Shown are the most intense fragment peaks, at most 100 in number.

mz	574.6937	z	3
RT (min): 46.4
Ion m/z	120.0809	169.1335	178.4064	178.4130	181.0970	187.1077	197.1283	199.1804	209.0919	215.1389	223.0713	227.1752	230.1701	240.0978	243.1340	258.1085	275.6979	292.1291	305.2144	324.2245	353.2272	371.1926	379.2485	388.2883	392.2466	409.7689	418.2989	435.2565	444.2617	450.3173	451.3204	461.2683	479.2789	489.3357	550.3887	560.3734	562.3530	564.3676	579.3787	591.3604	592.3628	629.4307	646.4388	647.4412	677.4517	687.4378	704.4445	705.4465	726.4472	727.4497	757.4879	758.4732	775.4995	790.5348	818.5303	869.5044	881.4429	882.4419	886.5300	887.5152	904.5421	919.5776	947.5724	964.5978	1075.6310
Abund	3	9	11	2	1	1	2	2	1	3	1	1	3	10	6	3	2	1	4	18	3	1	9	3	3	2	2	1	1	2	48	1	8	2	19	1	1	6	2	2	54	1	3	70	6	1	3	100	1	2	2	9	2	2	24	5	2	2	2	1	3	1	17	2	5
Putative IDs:
  [+304.2071]-SSLLIEQPVK[+304.2071], 0.99
Calculated mass: 1721.0584 Da
Precursor mass error: +0.5 ppm
Intensity explained: 86%
Protein: Polyhomeotic-like protein 3 (PHC3, Q8NDX5)
Protein positions: 723-732
Species: Homo sapiens
Measured neutral mass: 1721.059 Da
Identified fragments:
int PV-CO	169.1335
int PV	197.1283
int LL-CO	199.1804
int IE-CO	215.1389
int LL	227.1752
int EQ-H2O	240.0978
int IE	243.1340
int EQ	258.1085
y2^2	275.6979
cleaved tag	305.2144
y3^2	324.2245
int IEQ	371.1926
b1	392.2466
y5-NH3^2	444.2617
y1	451.3204
b2-H2O	461.2683
b2	479.2789
y2	550.3887
a3	564.3676
b3	592.3628
y3-H2O	629.4307
y3	647.4412
a4	677.4517
b4-H2O	687.4378
b4	705.4465
y4-H2O	757.4879
y4-NH3	758.4732
y4	775.4995
a5	790.5348
b5	818.5303
y5-H2O	886.5300
y5-NH3	887.5152
y5	904.5421
a6	919.5776
b6	947.5724
b7	1075.6310

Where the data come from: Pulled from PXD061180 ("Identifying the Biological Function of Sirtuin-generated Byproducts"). This sample is of Homo sapiens origin. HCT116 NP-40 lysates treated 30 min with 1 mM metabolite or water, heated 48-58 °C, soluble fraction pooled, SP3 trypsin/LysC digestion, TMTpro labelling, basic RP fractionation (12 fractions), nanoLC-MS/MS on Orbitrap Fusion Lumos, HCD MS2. The sample: strain: HCT116; material: cell lysate; extract: soluble fraction after 48-58 °C heat gradient; multiplexed treatments: water control, O-acetyl-ADP-ribose, ADP-ribose, nicotinamide, NAD, AMP (1 mM each). Digest: trypsin. Fragmentation was carried out by HCD, with Orbitrap Fusion Lumos as the instrument.